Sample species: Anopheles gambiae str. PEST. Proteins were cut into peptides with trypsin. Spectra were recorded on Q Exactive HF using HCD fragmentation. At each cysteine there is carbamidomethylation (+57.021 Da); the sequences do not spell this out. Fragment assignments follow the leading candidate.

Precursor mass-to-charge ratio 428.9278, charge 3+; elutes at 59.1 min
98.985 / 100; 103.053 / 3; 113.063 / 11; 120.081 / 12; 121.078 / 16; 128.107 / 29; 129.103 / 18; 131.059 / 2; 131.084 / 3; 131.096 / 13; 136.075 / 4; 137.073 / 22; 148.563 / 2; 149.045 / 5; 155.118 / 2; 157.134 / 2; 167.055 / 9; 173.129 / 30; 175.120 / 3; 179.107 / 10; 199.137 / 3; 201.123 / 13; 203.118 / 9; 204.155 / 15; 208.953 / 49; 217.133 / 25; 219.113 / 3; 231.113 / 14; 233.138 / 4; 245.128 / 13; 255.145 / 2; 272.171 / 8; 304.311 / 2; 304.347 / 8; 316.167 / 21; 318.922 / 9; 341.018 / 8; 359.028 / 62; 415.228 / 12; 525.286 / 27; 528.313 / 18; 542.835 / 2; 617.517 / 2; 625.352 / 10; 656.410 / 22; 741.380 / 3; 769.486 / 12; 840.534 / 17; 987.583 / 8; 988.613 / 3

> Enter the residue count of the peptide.
11 residues in total.

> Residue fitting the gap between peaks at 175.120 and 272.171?
Observed difference: 97.051. Matching residue: proline (P). Residue mass: 97.053.

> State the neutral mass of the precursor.
Neutral mass = 3 × (m/z − 1.00728) = 1283.762 Da.

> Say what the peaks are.
175.12: y1+ +R, 272.17: y2+ +P, 415.23: y3+ +E(me), 528.31: y4+ +L, 656.41: y5+ +K, 769.49: y6+ +I, 840.53: y7+ +A, 987.58: y8+ +F, 542.84: y9++ +P, 201.12: b2+ +VT, 255.15: y2-NH3+, 173.13: a2+, 316.17: internal-PFA, 120.08: imm F

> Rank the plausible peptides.
VTPFAIKLE(me)PR
Assignment confidence: high

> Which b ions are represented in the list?
b2.

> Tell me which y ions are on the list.
y1, y2, y3, y4, y5, y6, y7, y8 and y9.

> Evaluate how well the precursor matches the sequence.
Against the calculated m/z of 428.9273, the error is +1.1 ppm.

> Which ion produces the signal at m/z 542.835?
Ion y9++ is the peak at m/z 542.835: the last 9 residues (PFAIKLEPR), charge 2+.